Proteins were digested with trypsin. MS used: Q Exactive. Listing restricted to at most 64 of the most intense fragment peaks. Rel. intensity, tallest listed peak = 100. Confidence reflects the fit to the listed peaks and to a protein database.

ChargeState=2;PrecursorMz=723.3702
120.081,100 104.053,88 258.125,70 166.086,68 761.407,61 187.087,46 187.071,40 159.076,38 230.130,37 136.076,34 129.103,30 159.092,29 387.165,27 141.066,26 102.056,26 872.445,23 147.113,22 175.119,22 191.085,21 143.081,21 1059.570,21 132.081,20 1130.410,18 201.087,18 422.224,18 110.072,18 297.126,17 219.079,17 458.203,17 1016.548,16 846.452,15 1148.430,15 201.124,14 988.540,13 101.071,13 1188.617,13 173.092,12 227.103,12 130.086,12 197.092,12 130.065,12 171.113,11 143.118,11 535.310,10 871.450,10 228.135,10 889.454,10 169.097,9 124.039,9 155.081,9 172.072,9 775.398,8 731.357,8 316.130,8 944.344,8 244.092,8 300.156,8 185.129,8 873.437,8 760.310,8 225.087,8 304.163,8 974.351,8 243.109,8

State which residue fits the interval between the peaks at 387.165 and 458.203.
The spacing of 71.038 matches alanine (A), whose residue mass is 71.037.

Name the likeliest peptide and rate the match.
AWEAVQPELSTSK (99%)

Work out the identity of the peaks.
{"101.071": "immonium Q", "102.056": "immonium E", "129.103": "y1-H2O", "130.086": "y1-NH3", "147.113": "y1", "159.092": "immonium W", "230.130": "a2", "258.125": "b2", "300.156": "int. EAV", "387.165": "b3", "422.224": "y4", "458.203": "b4", "535.310": "y5", "761.407": "y7", "871.450": "y8-H2O", "872.445": "y8-NH3", "889.454": "y8", "988.540": "y9", "1059.570": "y10", "1188.617": "y11"}